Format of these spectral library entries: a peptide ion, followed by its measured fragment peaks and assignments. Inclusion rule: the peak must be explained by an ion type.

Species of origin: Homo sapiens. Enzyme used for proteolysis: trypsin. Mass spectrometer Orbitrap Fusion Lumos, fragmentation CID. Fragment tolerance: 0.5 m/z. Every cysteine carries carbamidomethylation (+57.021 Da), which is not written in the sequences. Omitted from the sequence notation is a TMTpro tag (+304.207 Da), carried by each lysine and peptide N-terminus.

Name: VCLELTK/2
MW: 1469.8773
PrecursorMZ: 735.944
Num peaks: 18
376.2 26 a1
404.3 43 b1
451.3 42 y1
452.3 12 y1 13C
552.4 38 y2
564.3 29 b2
665.6 44 y3
677.3 16 b3
727.0 61 p-H2O^2
794.5 38 y4
795.6 11 y4 13C
806.4 54 b4
907.6 18 y5
919.5 36 b5
1020.5 37 b6
1021.5 14 b6 13C
1067.6 100 y6
1068.7 32 y6 13C
Chance of being right: 0.99

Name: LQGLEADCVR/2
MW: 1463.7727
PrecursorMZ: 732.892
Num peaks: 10
418.4 32 b1
434.2 75 y3
620.3 43 y5
716.5 37 b4
845.6 45 b5
919.5 34 y8
1030.5 25 y9-NH3
1031.6 100 b7
1032.5 25 b7 13C
1047.5 38 y9
Chance of being right: 0.99

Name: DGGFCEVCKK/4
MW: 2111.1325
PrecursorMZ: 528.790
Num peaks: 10
420.3 49 b1
451.3 64 y1
452.3 10 y1 13C
485.7 26 b6^2
522.4 100 y3^2
535.3 25 b7^2
615.3 9 b8^2
636.5 13 y5^2
681.3 20 b4
970.4 11 b6
Chance of being right: 0.99